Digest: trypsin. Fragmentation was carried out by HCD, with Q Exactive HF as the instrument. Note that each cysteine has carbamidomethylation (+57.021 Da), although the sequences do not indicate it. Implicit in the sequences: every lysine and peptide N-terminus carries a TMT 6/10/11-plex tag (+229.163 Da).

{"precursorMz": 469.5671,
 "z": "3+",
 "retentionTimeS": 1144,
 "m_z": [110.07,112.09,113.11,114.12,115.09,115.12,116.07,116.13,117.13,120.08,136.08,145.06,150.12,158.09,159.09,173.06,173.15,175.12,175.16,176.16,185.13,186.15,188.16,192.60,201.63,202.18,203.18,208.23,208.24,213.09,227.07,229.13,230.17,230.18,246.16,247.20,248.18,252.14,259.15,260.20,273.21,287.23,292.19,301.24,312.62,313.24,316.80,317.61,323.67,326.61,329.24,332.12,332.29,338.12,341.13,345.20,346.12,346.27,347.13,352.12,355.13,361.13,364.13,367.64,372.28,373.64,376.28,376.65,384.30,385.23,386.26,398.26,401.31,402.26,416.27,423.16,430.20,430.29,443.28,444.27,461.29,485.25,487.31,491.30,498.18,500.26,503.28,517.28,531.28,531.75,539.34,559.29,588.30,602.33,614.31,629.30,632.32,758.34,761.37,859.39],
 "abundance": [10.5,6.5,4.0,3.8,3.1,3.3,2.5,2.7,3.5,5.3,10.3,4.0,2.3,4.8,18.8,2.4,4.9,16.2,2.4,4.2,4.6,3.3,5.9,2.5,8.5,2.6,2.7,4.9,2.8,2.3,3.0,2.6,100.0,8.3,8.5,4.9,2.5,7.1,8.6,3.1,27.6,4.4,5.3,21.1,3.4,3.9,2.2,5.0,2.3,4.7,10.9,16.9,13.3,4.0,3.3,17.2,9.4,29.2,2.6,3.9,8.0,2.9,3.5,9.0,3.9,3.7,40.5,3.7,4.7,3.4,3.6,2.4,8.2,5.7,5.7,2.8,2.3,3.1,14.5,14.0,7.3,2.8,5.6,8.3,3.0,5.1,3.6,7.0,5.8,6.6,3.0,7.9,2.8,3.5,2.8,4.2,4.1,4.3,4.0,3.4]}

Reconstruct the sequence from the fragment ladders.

A neutral mass of 1405.679 Da follows from the precursor at m/z 469.5671 with charge 3+.

y ions: C-terminus first, starting mass water plus a proton (19.018):
y1 175.12: +156.10 = R
y2 246.16: +71.04 = A
y3 402.26: +156.10 = R
y4 517.28: +115.02 = D
Going from the last y ion to the whole peptide (MH+): 889.41 = an open gap

b ladder as read from the N-terminus, with a proton (1.007) as the base:
b1 345.20: +344.19 = D with the terminal +229.16
b2 531.28: +186.08 = W
b3 632.32: +101.04 = T
b4 761.37: +129.05 = E

From b 761.37, y 517.28 and the neutral mass: 129.04 = E

Answer: the peptide is DWTEEDRAR, with calculated mass 1405.679 Da.

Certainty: high
Matched peaks:
175.12  y1
246.16  y2
402.26  y3
201.63  y3(2+)
517.28  y4
259.15  y4(2+)
323.67  y5(2+)
531.75  y8(2+)
345.20  b1
531.28  b2
632.32  b3
761.37  b4
158.09  y1-17
229.13  y2-17
385.23  y3-17
500.26  y4-17
629.30  y5-17
758.34  y6-17
859.39  y7-17
430.20  y7-17(2+)
614.31  b3-18
503.28  a2
112.09  imm. R-17
159.09  imm. W
230.17  intact tag